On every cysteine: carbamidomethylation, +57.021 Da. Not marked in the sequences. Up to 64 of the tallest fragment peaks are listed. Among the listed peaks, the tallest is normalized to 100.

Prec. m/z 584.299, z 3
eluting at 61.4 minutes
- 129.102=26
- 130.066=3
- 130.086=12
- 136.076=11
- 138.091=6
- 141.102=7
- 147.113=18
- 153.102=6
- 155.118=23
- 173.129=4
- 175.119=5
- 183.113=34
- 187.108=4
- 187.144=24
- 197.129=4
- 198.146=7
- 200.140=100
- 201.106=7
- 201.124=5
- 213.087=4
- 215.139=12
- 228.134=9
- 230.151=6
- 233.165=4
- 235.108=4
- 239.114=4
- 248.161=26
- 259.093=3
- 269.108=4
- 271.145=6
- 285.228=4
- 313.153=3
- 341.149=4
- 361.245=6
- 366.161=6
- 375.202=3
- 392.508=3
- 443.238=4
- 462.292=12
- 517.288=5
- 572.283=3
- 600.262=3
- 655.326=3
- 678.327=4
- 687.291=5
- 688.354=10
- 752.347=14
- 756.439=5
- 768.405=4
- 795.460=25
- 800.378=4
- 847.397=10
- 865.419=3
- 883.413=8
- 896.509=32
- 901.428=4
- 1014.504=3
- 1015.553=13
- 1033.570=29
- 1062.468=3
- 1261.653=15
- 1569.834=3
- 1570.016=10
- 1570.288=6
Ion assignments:
* 147.113 = y1
* 248.161 = y2
* 361.245 = y3
* 462.292 = y4
* 795.460 = y7
* 896.509 = y8
* 1033.570 = y9
* 517.288 = y9(2+)
* 1261.653 = y11
* 228.134 = b2
* 375.202 = b3
* 129.102 = y1-18
* 130.086 = y1-17
* 230.151 = y2-18
* 1015.553 = y9-18
* 200.140 = a2
* 187.144 = int(IT-28)
* 197.129 = int(IT-18)
* 213.087 = int(DP)
* 215.139 = int(IT)
* 239.114 = int(HT)
* 269.108 = int(MH)
* 366.161 = int(PMH)
* 687.291 = int(PMHTGY)
* 136.076 = imm Y
Peptide matches: {"NLFDPMHTGYITLTK": "almost certain"}
PTMs: none | Elemental formula: C80H123N19O23S | Matched intensity: 63% | Precursor neutral mass: 1749.875 Da | Order not fixed by the main ion series: N1-L2, P5-M6, G9-I11

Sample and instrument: The sample was obtained from Schistosoma mansoni. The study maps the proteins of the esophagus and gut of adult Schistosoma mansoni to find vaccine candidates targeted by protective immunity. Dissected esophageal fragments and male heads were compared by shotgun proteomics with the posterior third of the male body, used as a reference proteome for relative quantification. Experimental condition: material: esophageal fragment; time: adult, 45 days after mouse infection. Protease for the digest: trypsin.